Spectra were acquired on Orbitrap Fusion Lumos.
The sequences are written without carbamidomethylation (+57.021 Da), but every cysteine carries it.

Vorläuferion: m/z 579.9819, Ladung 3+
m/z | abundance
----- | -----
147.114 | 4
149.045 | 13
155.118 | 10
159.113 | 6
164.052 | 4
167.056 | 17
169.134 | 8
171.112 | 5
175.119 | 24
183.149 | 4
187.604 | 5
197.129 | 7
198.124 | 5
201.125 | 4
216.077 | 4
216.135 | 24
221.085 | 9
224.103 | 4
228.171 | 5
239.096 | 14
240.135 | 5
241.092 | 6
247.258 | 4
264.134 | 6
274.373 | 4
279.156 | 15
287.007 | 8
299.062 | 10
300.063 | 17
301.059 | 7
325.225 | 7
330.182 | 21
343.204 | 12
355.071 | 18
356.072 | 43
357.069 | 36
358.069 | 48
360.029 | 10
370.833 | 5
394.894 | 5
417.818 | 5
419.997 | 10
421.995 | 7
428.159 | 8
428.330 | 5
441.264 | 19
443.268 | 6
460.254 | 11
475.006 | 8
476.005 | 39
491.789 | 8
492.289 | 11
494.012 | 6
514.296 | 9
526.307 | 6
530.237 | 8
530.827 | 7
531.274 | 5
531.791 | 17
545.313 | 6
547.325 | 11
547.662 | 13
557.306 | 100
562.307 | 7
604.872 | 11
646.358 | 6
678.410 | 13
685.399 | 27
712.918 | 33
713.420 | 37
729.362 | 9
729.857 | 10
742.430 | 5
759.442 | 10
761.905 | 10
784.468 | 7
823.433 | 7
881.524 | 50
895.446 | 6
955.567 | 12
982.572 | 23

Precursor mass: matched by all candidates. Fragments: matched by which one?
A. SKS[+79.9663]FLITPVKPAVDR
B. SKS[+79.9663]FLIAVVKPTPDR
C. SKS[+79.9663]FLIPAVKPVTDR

SKS[+79.9663]FLITPVKPAVDR, option A. Matched b and y fragment ions: 15 for A, 8 for B and 8 for C.

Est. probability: 0.98
Annotated peaks: 169.134 internal PV-CO; 171.112 internal AV; 175.119 y1; 197.129 internal PV; 198.124 b2-H2O; 216.135 b2; 228.171 internal VK; 279.156 y5²⁺; 325.225 internal PVK; 343.204 y6²⁺; 428.159 internal S[+79.9663]FL; 441.264 y8²⁺; 460.254 y4; 491.789 y9²⁺; 545.313 b5-H3PO4; 547.325 prec-H3PO4³⁺; 547.662 prec-H3PO4³⁺ iso1; 557.306 y5; 604.872 y11²⁺; 678.410 y12²⁺; 685.399 y6; 712.918 y13-H3PO4²⁺; 713.420 y13-H3PO4²⁺ iso1; 759.442 b7-H3PO4; 761.905 y13²⁺; 784.468 y7; 881.524 y8; 955.567 b9-H3PO4; 982.572 y9